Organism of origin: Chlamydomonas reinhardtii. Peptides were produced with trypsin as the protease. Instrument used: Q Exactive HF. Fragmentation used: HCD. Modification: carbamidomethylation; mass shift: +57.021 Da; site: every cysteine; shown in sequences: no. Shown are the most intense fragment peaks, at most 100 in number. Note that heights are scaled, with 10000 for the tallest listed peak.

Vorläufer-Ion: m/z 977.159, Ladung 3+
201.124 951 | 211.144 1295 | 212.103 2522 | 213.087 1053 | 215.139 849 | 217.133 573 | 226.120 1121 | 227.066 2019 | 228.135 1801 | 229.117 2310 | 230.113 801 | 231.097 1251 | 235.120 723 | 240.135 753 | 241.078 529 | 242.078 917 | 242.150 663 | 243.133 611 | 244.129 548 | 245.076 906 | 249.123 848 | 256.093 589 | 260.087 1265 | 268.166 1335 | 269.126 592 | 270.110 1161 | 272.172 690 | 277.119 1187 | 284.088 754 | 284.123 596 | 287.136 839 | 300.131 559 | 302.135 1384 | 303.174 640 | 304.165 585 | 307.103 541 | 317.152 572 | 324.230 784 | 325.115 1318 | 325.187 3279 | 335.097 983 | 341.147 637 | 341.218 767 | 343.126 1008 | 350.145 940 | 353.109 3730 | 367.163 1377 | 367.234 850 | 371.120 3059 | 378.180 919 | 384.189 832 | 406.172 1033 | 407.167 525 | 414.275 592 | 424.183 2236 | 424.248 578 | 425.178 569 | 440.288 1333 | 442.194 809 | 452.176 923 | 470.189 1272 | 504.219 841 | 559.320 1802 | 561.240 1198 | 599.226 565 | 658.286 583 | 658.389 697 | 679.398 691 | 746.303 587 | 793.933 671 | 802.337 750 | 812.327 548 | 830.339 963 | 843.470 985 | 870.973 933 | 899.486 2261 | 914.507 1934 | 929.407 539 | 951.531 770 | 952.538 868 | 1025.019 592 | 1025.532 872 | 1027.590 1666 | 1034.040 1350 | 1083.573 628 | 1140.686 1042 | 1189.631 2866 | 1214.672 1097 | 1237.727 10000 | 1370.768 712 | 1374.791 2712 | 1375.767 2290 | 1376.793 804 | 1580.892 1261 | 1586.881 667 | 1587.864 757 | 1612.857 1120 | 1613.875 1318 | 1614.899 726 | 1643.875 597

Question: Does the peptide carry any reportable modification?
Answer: No.

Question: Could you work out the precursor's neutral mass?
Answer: 2928.455 Da; that is (m/z − 1.00728) times 3.

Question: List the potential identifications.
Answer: EDGSVEFVGPDGPGPDHPLLANAVAALER [0.99]

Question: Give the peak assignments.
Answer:
* 212.103 = internal-GPG
* 226.120 = internal-GSV-H2O
* 227.066 = b2-H2O
* 242.078 = internal-DGS-H2O
* 242.150 = internal-AVA
* 244.129 = internal-GSV
* 245.076 = b2
* 260.087 = internal-DGS
* 270.110 = internal-GPD
* 284.088 = b3-H2O
* 287.136 = y2-NH3
* 304.165 = y2
* 324.230 = internal-PLL
* 350.145 = internal-PDH
* 367.163 = internal-PDGP
* 371.120 = b4-H2O
* 407.167 = internal-GPDH
* 424.183 = internal-PDGPG
* 470.189 = b5-H2O
* 504.219 = internal-PGPDH
* 559.320 = y5
* 599.226 = b6-H2O
* 658.389 = y6
* 746.303 = b7-H2O
* 793.933 = y15++
* 843.470 = y8
* 870.973 = y17++
* 899.486 = y18++
* 914.507 = y9
* 1025.019 = y21-H2O++
* 1025.532 = y21-NH3++
* 1027.590 = y10
* 1034.040 = y21++
* 1083.573 = y22++
* 1140.686 = y11
* 1237.727 = y12
* 1374.791 = y13
* 1586.881 = y15
* 1643.875 = y16